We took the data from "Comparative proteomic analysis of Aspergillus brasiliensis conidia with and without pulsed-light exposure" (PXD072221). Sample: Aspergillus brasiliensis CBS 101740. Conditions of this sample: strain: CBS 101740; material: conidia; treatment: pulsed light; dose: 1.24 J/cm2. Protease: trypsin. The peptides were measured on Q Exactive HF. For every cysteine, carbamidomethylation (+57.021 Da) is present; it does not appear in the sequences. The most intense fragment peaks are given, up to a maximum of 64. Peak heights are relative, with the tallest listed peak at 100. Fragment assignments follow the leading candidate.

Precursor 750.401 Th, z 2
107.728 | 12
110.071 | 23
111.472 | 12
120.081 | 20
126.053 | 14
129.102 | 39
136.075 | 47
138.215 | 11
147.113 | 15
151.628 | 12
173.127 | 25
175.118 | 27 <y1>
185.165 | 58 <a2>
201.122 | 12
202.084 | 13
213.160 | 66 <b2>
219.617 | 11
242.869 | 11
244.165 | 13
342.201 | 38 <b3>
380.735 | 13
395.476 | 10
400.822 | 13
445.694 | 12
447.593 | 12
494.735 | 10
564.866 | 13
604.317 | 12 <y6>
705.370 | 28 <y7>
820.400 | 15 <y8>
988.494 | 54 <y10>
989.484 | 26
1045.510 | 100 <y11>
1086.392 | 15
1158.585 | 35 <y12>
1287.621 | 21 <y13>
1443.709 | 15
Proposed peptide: IVEIGPADTLGGMAR (prob. 99%)
Mods: none; Elemental formula: C64H110N18O21S; Calculated mass: 1498.7814 Da; Explained intensity: 51%; Bond coverage: 8 of 14; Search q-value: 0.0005; Protein match: Fatty acid synthase subunit alpha (ASPBRDRAFT_205359, A0A1L9UUG5); Organism: Aspergillus brasiliensis; Neutral mass: 1498.787 Da; Residues whose order the peaks leave open: I1-V2, P6-A7, L10-A14